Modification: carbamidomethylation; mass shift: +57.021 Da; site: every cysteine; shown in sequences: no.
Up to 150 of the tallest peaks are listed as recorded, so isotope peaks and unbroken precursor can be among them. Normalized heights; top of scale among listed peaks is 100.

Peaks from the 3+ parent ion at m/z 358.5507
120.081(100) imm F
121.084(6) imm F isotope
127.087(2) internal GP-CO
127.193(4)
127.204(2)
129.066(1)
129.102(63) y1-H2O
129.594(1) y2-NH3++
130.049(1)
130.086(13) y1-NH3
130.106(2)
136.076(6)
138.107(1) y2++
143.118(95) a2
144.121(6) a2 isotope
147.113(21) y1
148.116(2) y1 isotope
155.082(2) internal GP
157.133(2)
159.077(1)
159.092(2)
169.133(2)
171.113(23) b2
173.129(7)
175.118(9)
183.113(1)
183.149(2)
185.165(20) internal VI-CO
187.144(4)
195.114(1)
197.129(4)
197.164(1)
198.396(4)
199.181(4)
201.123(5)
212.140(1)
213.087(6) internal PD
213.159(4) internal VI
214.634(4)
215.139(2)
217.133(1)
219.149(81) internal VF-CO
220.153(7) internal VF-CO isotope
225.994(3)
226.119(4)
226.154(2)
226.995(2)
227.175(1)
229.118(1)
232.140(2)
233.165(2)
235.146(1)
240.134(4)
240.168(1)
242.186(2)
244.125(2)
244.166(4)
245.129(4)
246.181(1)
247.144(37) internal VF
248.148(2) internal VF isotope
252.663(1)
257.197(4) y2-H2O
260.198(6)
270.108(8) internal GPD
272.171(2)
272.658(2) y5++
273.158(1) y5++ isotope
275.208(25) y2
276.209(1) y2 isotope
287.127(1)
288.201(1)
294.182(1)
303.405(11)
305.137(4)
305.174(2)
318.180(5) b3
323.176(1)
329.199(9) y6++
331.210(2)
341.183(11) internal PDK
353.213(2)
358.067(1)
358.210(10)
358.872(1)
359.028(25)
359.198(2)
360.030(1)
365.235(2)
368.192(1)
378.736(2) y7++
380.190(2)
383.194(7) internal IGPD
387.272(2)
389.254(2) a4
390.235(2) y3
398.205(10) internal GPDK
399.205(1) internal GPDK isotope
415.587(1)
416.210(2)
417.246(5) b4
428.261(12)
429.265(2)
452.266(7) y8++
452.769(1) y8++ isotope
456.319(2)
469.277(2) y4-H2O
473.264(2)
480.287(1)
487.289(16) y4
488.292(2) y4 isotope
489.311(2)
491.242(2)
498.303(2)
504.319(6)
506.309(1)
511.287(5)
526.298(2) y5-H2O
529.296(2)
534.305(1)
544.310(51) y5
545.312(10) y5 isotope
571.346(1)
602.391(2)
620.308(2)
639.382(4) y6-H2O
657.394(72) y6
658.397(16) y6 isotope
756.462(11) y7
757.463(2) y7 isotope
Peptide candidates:
1. AVFVIGPDKK, probability 99%
PTMs: none
Theoretical neutral mass: 1072.6281 Da
Explained intensity: 77%
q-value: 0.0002
From protein: Peroxiredoxin-6 (PRDX6, A0A2B4S293)
Residues: 540-549
Taxon: Stylophora pistillata
Neutral mass: 1072.630 Da
Stretches of unproven order: A1-V2

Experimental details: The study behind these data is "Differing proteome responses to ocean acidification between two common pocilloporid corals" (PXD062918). This sample is of Stylophora pistillata origin. Tissue lysed in 5% SDS buffer with grinding and sonication, reduced (DTT), alkylated (IAA), ethanol-precipitated, digested with trypsin, C18 SPE desalted; label-free LC-MS/MS on Q Exactive HF (P. damicornis) and Orbitrap Fusion Lumos. The sample: material: whole body tissue; treatment: seawater pCO2 ~480 ppm (control); time: 62 days; medium: seawater at 28 C; method: Q Exactive HF, label-free. Cleavage enzyme: trypsin. The peptide ions were fragmented by HCD.